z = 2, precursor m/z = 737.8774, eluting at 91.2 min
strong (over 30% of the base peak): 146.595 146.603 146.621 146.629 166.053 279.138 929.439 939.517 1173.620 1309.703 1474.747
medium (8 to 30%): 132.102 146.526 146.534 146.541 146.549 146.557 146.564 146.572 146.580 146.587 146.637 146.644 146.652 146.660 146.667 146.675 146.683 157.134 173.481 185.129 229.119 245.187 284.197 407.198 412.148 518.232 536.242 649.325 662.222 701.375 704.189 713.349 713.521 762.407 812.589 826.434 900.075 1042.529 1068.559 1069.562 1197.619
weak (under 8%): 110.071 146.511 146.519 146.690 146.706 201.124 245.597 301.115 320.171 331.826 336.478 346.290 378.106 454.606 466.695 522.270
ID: ALVEDGQLLEQLM(+15.99) (99%)
PTMs: oxidation on M13; Elemental formula: C63H107N15O23S; Precursor mass error: +1.2 ppm; Intensity explained: 36%; Bond coverage: 8 of 12; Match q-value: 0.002; Protein: Pyrroline-5-carboxylate reductase 2 (PYCR2, Q96C36); Protein's organism: Homo sapiens; Stretches of unproven order: A1-L2, E4-Q7
Identified fragments: a2 at 157.13, y1 at 166.05, b2 at 185.13, y2 at 279.14, b3 at 284.20, int DGQ at 301.12, y3 at 407.20, y4-H2O at 518.23, y4 at 536.24, y5 at 649.33, b7 at 713.35, y6 at 762.41, b8 at 826.43, b9 at 939.52, b10 at 1068.56, b10 M+1 at 1069.56, b12 at 1309.70, p at 1474.75

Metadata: Sample species: Homo sapiens. Recorded for this sample: run type: fraction series; strain: SK-N-MC expressing HLA-A*02:01; material: cells; health: Ewing sarcoma; treatment: untreated; extract: HLA class I peptides (bb7.2 immunoprecipitation); fraction: 10. The peptides were analyzed without enzymatic digestion. MS used: Orbitrap Fusion.